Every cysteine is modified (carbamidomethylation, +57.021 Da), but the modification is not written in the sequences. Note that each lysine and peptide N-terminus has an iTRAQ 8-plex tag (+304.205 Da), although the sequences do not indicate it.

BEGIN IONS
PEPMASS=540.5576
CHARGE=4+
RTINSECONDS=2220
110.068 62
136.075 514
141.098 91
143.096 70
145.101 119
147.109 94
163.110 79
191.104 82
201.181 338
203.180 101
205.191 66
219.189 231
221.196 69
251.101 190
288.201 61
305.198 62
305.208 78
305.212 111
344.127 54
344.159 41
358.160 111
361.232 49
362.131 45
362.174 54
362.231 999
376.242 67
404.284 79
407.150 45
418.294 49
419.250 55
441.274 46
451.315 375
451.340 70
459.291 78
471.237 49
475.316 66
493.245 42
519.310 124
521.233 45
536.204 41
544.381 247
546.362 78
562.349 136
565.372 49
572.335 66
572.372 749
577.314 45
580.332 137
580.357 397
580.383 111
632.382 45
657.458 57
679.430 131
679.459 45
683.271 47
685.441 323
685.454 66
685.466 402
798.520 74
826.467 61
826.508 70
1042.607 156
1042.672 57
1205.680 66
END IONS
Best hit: GPILLEDYQFVEK (very strong)
Modifications: only the fixed ones
Theoretical neutral mass: 2158.2135 Da
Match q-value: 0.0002
Protein: Catalase (Ahy_A08g037744, A0A445BRP0)
Location: 38-50
Observed mass: 2158.201 Da
Explained peaks:
y1: 451.32
y2: 580.36
y3: 679.43
y4: 826.51
b1: 362.23
b2: 459.29
b3: 572.37
b4: 685.45
b7: 1042.61
b8: 1205.68
y2-H2O: 562.35
b2-H2O: 441.27
a3: 544.38
a4: 657.46
internal-LED: 358.16
immonium Y: 136.08
intact tag: 305.21

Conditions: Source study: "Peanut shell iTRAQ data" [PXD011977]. Species: Arachis hypogaea. The sample: run type: fraction series; material: shell; extract: high-pH reversed-phase peptide fraction; itraq channels: mixed treatment conditions. Digestion protease: trypsin. MS used: TripleTOF 5600.